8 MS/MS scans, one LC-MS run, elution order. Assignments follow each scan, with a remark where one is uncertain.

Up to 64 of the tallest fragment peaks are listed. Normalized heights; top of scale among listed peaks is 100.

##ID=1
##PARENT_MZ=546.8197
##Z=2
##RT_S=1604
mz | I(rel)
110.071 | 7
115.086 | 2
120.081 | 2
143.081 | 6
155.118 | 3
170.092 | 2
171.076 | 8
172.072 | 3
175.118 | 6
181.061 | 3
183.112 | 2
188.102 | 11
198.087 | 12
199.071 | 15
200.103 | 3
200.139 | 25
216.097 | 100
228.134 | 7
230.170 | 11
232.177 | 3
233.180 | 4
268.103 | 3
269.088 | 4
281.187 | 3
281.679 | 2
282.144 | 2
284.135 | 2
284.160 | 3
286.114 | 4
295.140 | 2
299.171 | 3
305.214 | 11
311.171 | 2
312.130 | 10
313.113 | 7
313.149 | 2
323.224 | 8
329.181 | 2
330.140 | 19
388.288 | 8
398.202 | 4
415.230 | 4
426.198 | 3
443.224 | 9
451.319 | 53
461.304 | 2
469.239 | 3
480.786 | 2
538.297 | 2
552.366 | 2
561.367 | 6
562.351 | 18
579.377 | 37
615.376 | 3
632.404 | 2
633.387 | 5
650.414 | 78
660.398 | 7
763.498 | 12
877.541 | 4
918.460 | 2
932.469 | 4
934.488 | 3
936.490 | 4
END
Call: NTNIAQK[TMTpro]
Certainty: confident
Lower-ranked matches: none found
Molecular formula: C40[13C]7H82N12[15N]2O15 | Matched intensity: 76% | Taxon: Homo sapiens
Ions assigned: {"216.10": "b2", "650.41": "y3", "451.32": "y1", "579.38": "y2", "200.14": "internal NI-CO", "330.14": "b3", "562.35": "y2-NH3", "199.07": "b2-NH3", "198.09": "b2-H2O", "763.50": "y4", "305.21": "whole tag", "188.10": "a2", "312.13": "b3-H2O", "443.22": "b4", "313.11": "b3-NH3", "228.13": "internal NI", "561.37": "y2-H2O", "633.39": "y3-NH3", "877.54": "y5", "415.23": "a4", "299.17": "internal NIA", "200.10": "internal AQ", "426.20": "b4-NH3", "632.40": "y3-H2O", "329.18": "internal TNI", "311.17": "internal TNI-H2O"}

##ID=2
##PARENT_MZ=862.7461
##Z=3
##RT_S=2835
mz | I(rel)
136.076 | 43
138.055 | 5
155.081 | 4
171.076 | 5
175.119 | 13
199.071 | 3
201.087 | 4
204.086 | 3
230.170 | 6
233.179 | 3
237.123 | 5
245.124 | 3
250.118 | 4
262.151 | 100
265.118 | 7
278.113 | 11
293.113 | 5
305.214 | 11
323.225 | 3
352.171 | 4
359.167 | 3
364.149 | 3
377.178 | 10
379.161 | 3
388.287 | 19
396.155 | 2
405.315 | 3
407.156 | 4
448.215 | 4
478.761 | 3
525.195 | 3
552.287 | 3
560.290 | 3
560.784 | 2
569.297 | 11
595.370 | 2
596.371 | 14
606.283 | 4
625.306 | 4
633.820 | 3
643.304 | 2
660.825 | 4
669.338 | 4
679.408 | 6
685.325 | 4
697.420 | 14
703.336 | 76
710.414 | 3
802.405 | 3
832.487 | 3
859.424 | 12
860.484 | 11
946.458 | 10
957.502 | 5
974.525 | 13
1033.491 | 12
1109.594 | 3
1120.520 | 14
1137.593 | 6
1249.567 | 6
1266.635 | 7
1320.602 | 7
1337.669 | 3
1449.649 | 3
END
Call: K[TMTpro]YTYNYEAESSSGVPGTADSR
Certainty: confident
Lower-ranked matches: none found
Molecular formula: C105[13C]7H169N27[15N]2O41 | Matched intensity: 89% | Taxon: Homo sapiens
Ions assigned: {"262.15": "y2", "703.34": "y7", "136.08": "immonium Y", "697.42": "b3", "596.37": "b2", "1120.52": "y12", "974.53": "b5", "175.12": "y1", "859.42": "y9", "1033.49": "y11", "278.11": "internal YN", "860.48": "b4", "569.30": "b6(2+)", "305.21": "whole tag", "377.18": "y3", "946.46": "y10", "1266.64": "b7", "1320.60": "y14", "265.12": "internal YT", "1137.59": "b6", "1249.57": "y13", "679.41": "b3-H2O", "237.12": "internal YT-CO", "293.11": "internal YE", "957.50": "b5-NH3", "685.33": "y7-H2O", "625.31": "b7-NH3(2+)", "250.12": "internal YN-CO", "155.08": "internal PG", "201.09": "internal EA", "669.34": "b8(2+)", "606.28": "y6", "660.83": "b8-NH3(2+)", "407.16": "internal NYE", "448.22": "y4", "352.17": "y7(2+)", "1337.67": "b8", "364.15": "internal YEA", "832.49": "a4", "802.41": "y8", "633.82": "b7(2+)", "1449.65": "y15", "560.29": "b6-H2O(2+)", "1109.59": "a6", "245.12": "y2-NH3", "405.32": "a1", "379.16": "internal TYN", "359.17": "y3-H2O", "478.76": "b5-H2O(2+)", "560.78": "b6-NH3(2+)"}

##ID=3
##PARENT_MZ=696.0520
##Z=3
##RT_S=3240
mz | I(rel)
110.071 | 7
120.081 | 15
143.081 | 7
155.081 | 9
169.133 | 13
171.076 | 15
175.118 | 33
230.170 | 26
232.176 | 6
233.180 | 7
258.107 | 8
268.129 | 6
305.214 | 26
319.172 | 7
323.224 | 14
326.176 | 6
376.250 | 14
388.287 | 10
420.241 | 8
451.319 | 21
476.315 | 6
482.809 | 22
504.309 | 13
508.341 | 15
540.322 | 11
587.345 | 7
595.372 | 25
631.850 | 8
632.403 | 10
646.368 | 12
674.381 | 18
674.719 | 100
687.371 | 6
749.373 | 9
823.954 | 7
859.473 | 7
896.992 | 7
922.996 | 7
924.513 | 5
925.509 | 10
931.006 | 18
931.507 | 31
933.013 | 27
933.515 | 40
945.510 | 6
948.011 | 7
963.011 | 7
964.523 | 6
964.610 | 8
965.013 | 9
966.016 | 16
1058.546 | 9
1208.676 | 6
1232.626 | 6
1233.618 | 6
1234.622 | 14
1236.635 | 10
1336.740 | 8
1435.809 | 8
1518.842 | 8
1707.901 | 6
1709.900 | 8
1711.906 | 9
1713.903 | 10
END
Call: [TMTpro]-AQM[Oxidation]VQEDLE[Methyl]K[TMTpro]TR
Certainty: fairly confident
Lower-ranked matches: none found
Molecular formula: C76[13C]14H154N20[15N]4O29S | Matched intensity: 35% | Taxon: Homo sapiens
Ions assigned: {"674.72": "parent-CH4SO(3+)", "175.12": "y1", "305.21": "whole tag", "482.81": "y5(2+)", "376.25": "b1", "504.31": "b2", "540.32": "y6(2+)", "1058.55": "b7-CH4SO", "1518.84": "y10-CH4SO", "964.61": "y5", "1336.74": "y8", "1435.81": "y9", "896.99": "b10-H2O(2+)", "587.35": "b3-CH4SO", "948.01": "b11-NH3(2+)", "476.32": "a2", "1208.68": "y7"}

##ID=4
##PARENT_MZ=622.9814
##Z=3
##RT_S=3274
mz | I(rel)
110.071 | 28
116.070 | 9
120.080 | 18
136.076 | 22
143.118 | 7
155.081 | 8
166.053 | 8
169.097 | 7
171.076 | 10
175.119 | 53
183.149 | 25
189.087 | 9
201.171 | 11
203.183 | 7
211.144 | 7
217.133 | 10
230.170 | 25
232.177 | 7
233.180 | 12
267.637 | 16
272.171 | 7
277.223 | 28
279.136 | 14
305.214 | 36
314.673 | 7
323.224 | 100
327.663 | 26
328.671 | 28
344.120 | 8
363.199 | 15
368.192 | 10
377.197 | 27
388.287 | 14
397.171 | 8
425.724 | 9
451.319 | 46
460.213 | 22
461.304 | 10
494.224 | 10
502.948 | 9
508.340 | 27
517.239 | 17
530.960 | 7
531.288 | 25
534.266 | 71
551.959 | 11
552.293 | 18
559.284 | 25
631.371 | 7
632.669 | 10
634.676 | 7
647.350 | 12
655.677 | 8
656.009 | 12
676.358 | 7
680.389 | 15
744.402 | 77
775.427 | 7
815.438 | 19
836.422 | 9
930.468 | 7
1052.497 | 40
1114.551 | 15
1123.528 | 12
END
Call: SESRVPPPSDAPLPFDR
Certainty: confident
Lower-ranked matches: none found
Molecular formula: C82H127N23O27 | Matched intensity: 47% | Taxon: Homo sapiens
Ions assigned: {"744.40": "y6", "534.27": "y4", "175.12": "y1", "1052.50": "b10", "328.67": "b6(2+)", "377.20": "b7(2+)", "559.28": "b5", "183.15": "internal PL-CO", "531.29": "a5", "460.21": "b4", "815.44": "y7", "120.08": "immonium F", "517.24": "y4-NH3", "267.64": "y4(2+)", "1114.55": "y10", "1123.53": "b11", "647.35": "y5", "368.19": "b7-H2O(2+)", "494.22": "internal PPPSD", "425.72": "b8(2+)", "189.09": "a2", "397.17": "internal PPSD", "211.14": "internal PL", "930.47": "y8", "169.10": "internal AP"}

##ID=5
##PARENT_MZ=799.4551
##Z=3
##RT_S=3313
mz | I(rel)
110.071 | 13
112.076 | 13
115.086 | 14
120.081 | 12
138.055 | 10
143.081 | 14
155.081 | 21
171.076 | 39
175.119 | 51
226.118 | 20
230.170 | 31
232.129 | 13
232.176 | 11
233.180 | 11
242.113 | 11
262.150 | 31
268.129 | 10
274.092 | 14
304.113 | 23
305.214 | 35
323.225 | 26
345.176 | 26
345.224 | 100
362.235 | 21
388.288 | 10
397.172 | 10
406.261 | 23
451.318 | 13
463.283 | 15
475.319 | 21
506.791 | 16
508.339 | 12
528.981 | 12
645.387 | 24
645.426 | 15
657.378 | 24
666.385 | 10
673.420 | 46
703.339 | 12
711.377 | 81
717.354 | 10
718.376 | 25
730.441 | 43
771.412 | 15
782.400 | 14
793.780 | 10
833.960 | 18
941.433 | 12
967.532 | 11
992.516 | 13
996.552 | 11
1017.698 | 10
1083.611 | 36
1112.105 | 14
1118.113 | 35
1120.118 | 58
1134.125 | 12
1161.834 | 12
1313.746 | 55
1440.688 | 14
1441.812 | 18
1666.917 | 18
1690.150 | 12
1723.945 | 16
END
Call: [TMTpro]-TGPIGPQGAP[Oxidation]GK[TMTpro]PGPDGLR
Certainty: leaning
Lower-ranked matches: none found
Ions assigned: {"345.22": "y3", "711.38": "y7", "1313.75": "y10", "175.12": "y1", "673.42": "b4", "730.44": "b5", "171.08": "internal P[Oxidation]G", "1083.61": "b9", "305.21": "whole tag", "657.38": "y10(2+)", "406.26": "b1", "155.08": "internal GP", "226.12": "internal PQ", "1441.81": "y12", "833.96": "y14(2+)", "1666.92": "y14", "1723.95": "y15", "463.28": "b2", "645.43": "a4", "143.08": "internal P[Oxidation]G-CO", "242.11": "internal GAP[Oxidation]", "793.78": "parent-NH3(3+)"}

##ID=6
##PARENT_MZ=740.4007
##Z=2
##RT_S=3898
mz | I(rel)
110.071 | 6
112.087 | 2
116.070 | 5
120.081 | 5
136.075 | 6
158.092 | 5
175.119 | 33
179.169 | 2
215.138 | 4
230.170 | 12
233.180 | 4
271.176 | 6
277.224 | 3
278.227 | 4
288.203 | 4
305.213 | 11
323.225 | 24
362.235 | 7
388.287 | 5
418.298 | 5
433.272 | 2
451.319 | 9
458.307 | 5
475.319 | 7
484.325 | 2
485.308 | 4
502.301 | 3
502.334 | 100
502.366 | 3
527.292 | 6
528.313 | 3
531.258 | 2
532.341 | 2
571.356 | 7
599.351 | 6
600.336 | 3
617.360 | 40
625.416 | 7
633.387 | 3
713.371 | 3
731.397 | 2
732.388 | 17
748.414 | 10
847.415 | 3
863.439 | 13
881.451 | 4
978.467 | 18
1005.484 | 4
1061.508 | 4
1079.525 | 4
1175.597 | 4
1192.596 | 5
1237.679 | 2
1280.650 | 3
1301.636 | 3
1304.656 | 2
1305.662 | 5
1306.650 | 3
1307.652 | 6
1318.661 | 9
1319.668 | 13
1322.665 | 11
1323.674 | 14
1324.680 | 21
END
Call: [TMTpro]-GLGTDDN[Deamidated]TLIR
Certainty: confident
Lower-ranked matches: none found
Molecular formula: C56[13C]7H107N15[15N]2O23 | Matched intensity: 58% | Taxon: Homo sapiens
Ions assigned: {"502.33": "y4", "617.36": "y5", "175.12": "y1", "978.47": "b7", "732.39": "y6", "863.44": "b6", "305.21": "whole tag", "748.41": "b5", "475.32": "b2", "362.24": "b1", "271.18": "y2-NH3", "599.35": "y5-H2O", "1192.60": "b9", "158.09": "y1-NH3", "1005.48": "y9", "288.20": "y2", "215.14": "internal TL", "1079.53": "b8", "485.31": "y4-NH3", "1061.51": "b8-H2O", "633.39": "b4", "847.42": "y7", "600.34": "y5-NH3", "112.09": "immonium R-NH3", "731.40": "parent-H2O(2+)", "532.34": "b3", "484.33": "y4-H2O"}

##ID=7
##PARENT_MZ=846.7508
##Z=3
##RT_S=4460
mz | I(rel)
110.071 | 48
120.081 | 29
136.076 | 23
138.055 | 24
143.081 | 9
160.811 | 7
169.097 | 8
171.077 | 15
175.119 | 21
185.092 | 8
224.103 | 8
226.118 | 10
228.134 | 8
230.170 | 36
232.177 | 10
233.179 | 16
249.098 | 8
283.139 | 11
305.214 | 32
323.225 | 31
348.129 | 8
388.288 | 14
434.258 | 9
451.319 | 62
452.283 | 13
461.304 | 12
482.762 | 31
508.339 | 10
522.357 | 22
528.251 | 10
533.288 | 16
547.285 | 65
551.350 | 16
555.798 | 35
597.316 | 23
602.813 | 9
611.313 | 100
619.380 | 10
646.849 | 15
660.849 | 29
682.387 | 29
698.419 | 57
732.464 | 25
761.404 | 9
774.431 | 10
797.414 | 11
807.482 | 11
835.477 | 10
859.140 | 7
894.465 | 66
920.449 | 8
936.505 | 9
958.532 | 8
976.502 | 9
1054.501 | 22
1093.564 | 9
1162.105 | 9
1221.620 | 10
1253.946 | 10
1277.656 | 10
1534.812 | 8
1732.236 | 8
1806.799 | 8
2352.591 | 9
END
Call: [TMTpro]-FVFHQ[Deamidated]EQVYC[Carbamidomethyl]PDC[Carbamidomethyl]AK[TMTpro] with an M+1 precursor
Certainty: fairly confident
Lower-ranked matches: none found
Molecular formula: C102[13C]14H171N23[15N]4O32S2 | Matched intensity: 57%
Ions assigned: {"611.31": "b7(2+)", "894.47": "y5", "547.29": "b6(2+)", "451.32": "y1", "698.42": "b3", "110.07": "immonium H", "305.21": "whole tag", "482.76": "b5(2+)", "660.85": "b8(2+)", "120.08": "immonium F", "682.39": "y3", "136.08": "immonium Y", "522.36": "y2", "1054.50": "y6", "551.35": "b2", "452.28": "b1", "797.41": "y4", "807.48": "a4", "1221.62": "b7", "835.48": "b4", "1093.56": "b6", "228.13": "internal QV"}

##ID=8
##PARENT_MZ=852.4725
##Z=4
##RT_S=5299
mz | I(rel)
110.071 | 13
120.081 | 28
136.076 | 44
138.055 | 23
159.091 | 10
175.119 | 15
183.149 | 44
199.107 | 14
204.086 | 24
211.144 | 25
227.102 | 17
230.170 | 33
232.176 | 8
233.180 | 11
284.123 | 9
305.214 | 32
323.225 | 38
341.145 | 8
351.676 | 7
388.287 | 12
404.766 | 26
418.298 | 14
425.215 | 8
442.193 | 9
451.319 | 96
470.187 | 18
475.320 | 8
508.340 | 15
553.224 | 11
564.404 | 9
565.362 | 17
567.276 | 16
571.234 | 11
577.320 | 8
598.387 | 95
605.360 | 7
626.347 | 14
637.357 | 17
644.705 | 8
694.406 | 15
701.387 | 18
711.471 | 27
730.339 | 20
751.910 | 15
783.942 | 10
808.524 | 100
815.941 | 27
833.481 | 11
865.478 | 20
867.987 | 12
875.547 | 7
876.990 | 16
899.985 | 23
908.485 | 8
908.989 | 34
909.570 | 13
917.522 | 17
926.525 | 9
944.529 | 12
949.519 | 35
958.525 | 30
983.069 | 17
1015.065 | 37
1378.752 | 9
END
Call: no peptide assigned

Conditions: In terms of species, the sample is from Homo sapiens. The proteins had been digested by trypsin. How were the spectra acquired? On Orbitrap Exploris 480, using HCD.